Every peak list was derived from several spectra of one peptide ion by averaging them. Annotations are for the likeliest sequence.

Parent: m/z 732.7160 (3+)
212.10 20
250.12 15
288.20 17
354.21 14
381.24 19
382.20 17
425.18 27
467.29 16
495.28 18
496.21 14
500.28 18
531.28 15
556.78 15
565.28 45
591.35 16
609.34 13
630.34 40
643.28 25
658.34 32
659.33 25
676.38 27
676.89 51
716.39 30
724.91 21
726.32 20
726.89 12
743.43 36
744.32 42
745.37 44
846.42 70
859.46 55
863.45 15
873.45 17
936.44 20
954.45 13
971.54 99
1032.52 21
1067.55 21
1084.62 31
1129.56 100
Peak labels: 500.28 -> y4 | 658.34 -> y6 +GT | 745.37 -> y7 +S | 846.42 -> y8 +T | 1032.52 -> y10 +SV | 1129.56 -> y11 +P | 565.28 -> y11(2+) | 726.89 -> y14(2+) +PLL | 425.18 -> b3 +NYF | 496.21 -> b4 +A | 643.28 -> b5 +F | 744.32 -> b6 +T | 954.45 -> b8 +PL | 1067.55 -> b9 +L | 556.78 -> y11-NH3(2+) | 726.32 -> b6-H2O | 936.44 -> b8-H2O | 250.12 -> a2 | 659.33 -> y6 M+1
Sequences that fit:
  NYFAFTPLLPSVTSGTVEPR (prob. 0.99)
Modifications: none
Monoisotopic mass: 2195.1263 Da
Share of listed intensity explained: 50%
Bonds covered: 11 of 19
Order not shown by the fragments: N1-F3, P7-L8, S11-V12, G15-T16, V17-R20

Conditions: Taxon: Zea mays. Fragmentation mode: CID.